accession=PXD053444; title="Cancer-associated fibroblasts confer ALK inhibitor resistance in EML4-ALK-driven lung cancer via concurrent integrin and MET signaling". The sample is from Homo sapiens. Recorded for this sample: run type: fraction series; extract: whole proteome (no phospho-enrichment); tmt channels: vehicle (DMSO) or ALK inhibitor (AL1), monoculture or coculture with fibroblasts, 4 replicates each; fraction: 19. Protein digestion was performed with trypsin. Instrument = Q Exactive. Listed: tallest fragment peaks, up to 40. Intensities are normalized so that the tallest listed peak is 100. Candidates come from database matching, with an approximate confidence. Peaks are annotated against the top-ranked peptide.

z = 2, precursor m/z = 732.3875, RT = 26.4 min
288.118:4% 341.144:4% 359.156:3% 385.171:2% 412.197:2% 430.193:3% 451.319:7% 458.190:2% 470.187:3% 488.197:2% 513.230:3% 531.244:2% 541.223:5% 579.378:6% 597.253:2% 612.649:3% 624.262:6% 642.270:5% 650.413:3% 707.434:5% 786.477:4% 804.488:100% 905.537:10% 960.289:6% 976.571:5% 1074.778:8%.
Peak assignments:
451.32 → y1
579.38 → y2
650.41 → y3
707.43 → y4
804.49 → y5
905.54 → y6
976.57 → y7
288.12 → b3
359.16 → b4
488.20 → b5
341.14 → b4-H2O
470.19 → b5-H2O
541.22 → b6-H2O
642.27 → b7-H2O
Suggested sequence: TEGAEATPGAQK(tmtpro) (0.99)
Mods: a TMTpro tag on K12; Chemical formula: C55[13C]7H103N15[15N]2O23; Theoretical neutral mass: 1462.7588 Da; Precursor error: +1.1 ppm; Intensity explained: 80%; Bonds covered: 9 of 11; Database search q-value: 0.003; Observed mass: 1462.760 Da; Order taken from the database: T1-G3